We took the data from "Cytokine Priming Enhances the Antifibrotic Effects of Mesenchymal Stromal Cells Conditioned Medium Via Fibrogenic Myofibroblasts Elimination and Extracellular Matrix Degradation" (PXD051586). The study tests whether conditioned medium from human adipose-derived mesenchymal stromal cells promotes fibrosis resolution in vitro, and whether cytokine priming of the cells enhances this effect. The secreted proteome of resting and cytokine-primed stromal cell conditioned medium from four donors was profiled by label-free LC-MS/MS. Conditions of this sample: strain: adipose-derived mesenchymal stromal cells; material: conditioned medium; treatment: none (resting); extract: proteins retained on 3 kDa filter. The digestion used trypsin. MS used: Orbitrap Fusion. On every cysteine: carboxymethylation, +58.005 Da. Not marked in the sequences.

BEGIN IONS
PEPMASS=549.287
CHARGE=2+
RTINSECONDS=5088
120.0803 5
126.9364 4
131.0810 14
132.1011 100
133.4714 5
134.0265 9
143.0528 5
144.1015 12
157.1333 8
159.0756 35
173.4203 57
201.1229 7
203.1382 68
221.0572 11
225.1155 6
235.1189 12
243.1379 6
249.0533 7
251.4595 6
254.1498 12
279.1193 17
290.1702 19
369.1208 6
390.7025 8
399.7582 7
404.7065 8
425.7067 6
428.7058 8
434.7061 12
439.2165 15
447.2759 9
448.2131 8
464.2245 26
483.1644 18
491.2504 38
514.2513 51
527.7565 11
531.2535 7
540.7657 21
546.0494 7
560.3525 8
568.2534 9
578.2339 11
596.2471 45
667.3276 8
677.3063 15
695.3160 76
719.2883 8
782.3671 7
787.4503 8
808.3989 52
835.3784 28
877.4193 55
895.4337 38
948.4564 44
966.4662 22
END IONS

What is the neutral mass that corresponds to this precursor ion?
Subtract 1.00728 from the m/z and multiply the result by 2: 1096.559 Da.

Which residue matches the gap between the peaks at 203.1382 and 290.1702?
For a gap of 87.0320, the match is serine (S), with residue mass 87.0320.

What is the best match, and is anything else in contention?
CSPHLVLSAL - high

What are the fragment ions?
132.1011 [y1 +L], 203.1382 [y2 +A], 290.1702 [y3 +S], 249.0533 [b2 +CS], 483.1644 [b4 +PH], 596.2471 [b5 +L], 695.3160 [b6 +V], 808.3989 [b7 +L], 404.7065 [b7++], 895.4337 [b8 +S], 966.4662 [b9 +A], 578.2339 [b5-H2O], 677.3063 [b6-H2O], 877.4193 [b8-H2O], 439.2165 [b8-H2O++], 948.4564 [b9-H2O], 134.0265 [a1], 221.0572 [a2], 568.2534 [a5], 540.7657 [prec-NH3++], 131.0810 [SA-CO internal], 159.0756 [SA internal], 201.1229 [LS internal], 235.1189 [PH internal], 560.3525 [PHLVL internal]